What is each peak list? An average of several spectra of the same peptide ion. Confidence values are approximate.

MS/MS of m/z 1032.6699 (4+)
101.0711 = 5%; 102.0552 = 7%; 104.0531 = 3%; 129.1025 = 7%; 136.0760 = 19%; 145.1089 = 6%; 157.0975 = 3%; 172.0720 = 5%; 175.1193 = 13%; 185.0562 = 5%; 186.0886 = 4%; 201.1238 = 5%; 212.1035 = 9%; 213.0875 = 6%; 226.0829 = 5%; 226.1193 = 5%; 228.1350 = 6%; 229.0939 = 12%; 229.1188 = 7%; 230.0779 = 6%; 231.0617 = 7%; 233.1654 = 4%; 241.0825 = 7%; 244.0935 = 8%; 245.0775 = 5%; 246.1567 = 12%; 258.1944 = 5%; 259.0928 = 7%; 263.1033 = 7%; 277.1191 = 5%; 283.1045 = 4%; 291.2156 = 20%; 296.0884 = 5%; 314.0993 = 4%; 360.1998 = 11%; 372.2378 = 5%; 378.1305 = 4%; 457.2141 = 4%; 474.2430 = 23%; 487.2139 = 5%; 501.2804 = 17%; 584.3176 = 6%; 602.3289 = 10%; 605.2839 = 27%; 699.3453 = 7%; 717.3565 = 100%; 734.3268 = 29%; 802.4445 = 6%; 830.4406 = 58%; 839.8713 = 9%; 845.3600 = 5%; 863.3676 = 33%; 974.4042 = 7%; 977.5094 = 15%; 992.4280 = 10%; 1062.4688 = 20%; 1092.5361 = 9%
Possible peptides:
* (itraq4)-INETDIFDDDGQNGVEFLDDES(ph)DEEAQEEMNNAR - 90%
Mods: an iTRAQ 4-plex tag on the N-terminus and phosphorylation on S22; Cleavages seen: 16 of 33; Order not fixed by the main ion series: D9-E25, A26-Q27
Labelled peaks:
mz,ion
101.0711,imm. Q
102.0552,imm. E
104.0531,imm. M
129.1025,internal GV-CO
145.1089,cleaved tag
157.0975,internal GV
172.0720,internal NG
175.1193,y1
186.0886,internal GQ
201.1238,internal DI-CO
226.0829,internal NE-H2O
229.0939,internal NN
229.1188,internal DI
231.0617,internal DD
241.0825,internal EE-H2O
244.0935,internal NE
245.0775,internal DE
246.1567,y2
258.1944,b1
259.0928,internal EE
263.1033,internal FD
277.1191,internal EF
360.1998,y3
372.2378,b2
378.1305,internal FDD
457.2141,y4-NH3
474.2430,y4
487.2139,y8-H2O²⁺
501.2804,b3
584.3176,b4-H2O
602.3289,b4
605.2839,y5
699.3453,b5-H2O
717.3565,b5
734.3268,y6
802.4445,a6
830.4406,b6
845.3600,y7-H2O
863.3676,y7
974.4042,y8-NH3
977.5094,b7
1062.4688,y9
1092.5361,b8

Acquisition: Species of origin: Plasmodium falciparum. Fragmentation | HCD.